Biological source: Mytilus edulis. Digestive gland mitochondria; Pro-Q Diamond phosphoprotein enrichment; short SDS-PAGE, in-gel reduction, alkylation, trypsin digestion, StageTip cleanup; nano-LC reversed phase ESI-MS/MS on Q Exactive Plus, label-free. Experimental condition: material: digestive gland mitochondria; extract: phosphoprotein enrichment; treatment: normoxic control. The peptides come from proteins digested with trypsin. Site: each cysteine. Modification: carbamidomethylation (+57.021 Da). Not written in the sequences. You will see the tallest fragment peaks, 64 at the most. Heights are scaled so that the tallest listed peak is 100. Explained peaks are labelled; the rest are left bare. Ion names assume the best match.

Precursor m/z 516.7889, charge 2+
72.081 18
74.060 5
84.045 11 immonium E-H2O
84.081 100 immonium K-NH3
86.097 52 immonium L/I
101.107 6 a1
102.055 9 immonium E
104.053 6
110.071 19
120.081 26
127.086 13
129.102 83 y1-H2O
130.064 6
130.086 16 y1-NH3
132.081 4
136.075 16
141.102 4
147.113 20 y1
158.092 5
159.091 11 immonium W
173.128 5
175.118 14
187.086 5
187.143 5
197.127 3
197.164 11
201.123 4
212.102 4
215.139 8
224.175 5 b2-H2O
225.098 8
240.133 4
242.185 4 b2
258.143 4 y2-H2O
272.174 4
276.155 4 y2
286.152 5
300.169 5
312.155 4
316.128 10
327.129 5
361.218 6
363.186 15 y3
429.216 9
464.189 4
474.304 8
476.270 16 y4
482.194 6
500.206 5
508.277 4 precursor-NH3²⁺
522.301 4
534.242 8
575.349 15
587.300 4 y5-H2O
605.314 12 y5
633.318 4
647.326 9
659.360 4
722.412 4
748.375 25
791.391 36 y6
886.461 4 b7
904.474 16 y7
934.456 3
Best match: KLWELSEK [99%]
Modified residues: none; Calculated mass: 1031.5651 Da; Error: -1.8 ppm; Share of listed intensity explained: 56%; Neutral mass: 1031.563 Da; Order not shown by the fragments: none
Probably mixed in: HSSSTPNDFTLSVR (3+, m/z 516.59): y1 175.118, b2 225.098, y3 361.218, y4 474.304, b5 500.206, y5 575.349